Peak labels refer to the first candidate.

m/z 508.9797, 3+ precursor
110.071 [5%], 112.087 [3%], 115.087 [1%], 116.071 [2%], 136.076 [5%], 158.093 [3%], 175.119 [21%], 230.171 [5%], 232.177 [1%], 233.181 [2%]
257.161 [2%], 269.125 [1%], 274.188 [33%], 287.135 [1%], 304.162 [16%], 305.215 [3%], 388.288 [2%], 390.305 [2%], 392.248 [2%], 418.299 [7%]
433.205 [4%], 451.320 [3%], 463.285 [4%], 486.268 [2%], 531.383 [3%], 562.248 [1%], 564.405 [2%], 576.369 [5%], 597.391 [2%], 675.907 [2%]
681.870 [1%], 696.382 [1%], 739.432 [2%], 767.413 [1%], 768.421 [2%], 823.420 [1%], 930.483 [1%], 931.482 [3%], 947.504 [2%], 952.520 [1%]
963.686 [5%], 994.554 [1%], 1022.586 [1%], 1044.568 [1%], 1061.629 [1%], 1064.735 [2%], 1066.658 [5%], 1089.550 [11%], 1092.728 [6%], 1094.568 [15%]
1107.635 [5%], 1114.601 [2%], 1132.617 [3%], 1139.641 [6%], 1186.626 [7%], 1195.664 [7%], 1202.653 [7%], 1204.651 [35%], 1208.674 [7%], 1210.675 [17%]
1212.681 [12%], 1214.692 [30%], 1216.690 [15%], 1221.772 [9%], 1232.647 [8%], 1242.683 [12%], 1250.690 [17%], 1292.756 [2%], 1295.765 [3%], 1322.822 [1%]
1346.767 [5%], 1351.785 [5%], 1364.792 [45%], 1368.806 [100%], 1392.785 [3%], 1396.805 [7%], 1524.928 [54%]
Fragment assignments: y1+ at 175.119, y2+ at 304.162, y3+ at 433.205, y4+ at 562.248, y5+ at 994.554, y6+ at 1107.635, b1+ at 418.299, b2+ at 531.383, b3+ at 963.686, b4+ at 1092.728, b5+ at 1221.772, b6++ at 675.907, y1-NH3+ at 158.093, y2-NH3+ at 287.135, a1+ at 390.305, a4+ at 1064.735, precursor+ at 1524.928, imm. R-NH3 at 112.087, cleaved tag at 305.215
Best candidate: [TMTpro]-IIK[TMTpro]EEER
Posterior probability: 90%
Modified residues: a TMTpro tag on the N-terminus and a TMTpro tag on K3
Chemical formula: C55[13C]14H119N13[15N]4O20
Theoretical neutral mass: 1523.9168 Da
Precursor error: +0.3 ppm
Intensity explained: 23%
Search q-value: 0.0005
Neutral mass: 1523.917 Da
Order not fixed by the main ion series: none

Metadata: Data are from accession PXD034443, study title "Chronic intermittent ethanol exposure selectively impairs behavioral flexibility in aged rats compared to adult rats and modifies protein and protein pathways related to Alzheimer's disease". Sample: Rattus norvegicus. Sample details: material: hippocampus; time: young adult (8 weeks old at start); tmt mix: ethanol gavage and water gavage rats; fraction: 4. For digestion, trypsin was used. The mass spectrometer used for acquisition was Q Exactive HF.